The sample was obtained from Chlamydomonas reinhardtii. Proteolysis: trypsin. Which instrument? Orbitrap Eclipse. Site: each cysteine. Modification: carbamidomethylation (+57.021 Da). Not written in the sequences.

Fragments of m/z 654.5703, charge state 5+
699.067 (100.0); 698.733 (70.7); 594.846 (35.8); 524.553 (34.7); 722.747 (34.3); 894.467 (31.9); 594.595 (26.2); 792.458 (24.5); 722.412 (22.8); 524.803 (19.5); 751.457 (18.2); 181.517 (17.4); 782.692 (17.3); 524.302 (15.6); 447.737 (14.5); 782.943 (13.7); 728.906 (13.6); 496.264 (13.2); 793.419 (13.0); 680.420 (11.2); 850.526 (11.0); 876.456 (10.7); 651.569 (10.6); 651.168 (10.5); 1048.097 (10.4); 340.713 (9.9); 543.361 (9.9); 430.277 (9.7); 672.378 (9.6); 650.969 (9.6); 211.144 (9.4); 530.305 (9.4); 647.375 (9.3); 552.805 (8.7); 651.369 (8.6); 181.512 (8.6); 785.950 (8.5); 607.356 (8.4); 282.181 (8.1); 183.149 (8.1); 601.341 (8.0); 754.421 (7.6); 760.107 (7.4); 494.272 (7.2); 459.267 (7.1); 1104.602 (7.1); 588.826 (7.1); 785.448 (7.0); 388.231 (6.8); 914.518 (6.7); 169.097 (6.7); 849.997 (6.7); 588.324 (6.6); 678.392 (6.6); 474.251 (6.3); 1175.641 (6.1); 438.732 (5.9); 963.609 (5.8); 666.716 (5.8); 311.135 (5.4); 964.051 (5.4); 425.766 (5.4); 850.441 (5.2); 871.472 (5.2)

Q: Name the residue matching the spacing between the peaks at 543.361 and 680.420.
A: The spacing of 137.059 matches histidine (H), whose residue mass is 137.059.

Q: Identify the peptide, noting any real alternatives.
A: AALTHIADTPLAPAVEKLYGSWLVAHLALAR 0.99

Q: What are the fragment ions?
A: 169.097 (int(AP)); 183.149 (int(PL-CO)); 211.144 (int(PL)); 282.181 (int(PLA)); 340.713 (y6++); 425.766 (y8++); 430.277 (y4); 438.732 (b9-H2O++); 447.737 (b9++); 494.272 (b5); 496.264 (b10++); 543.361 (y5); 552.805 (b11++); 588.324 (b12++); 588.826 (b12++ iso1); 607.356 (b6); 647.375 (y12++); 650.969 (parent-H2O^5); 651.168 (parent-NH3^5); 651.369 (parent-NH3^5 iso1); 651.569 (parent-NH3^5 iso2); 678.392 (b7); 680.420 (y6); 698.733 (y19+++); 699.067 (y19+++ iso1); 722.412 (y20+++); 722.747 (y20+++ iso1); 728.906 (y13++); 751.457 (y7); 760.107 (y21+++); 785.448 (y14++); 785.950 (y14++ iso1); 792.458 (y22+++); 793.419 (b8); 850.526 (y8); 876.456 (b9-H2O); 894.467 (b9); 963.609 (y9); 1104.602 (b11); 1175.641 (b12)
Likely co-fragmented peptide: EQAAAAGAAAAHAVAAAADAAEAQAAAEAQAAAAAAAR, 5+, precursor 655.32. Ions: 388.231 (y4); 459.267 (y5); 530.305 (y6); 601.341 (y7); 672.378 (y8); 871.472 (y10)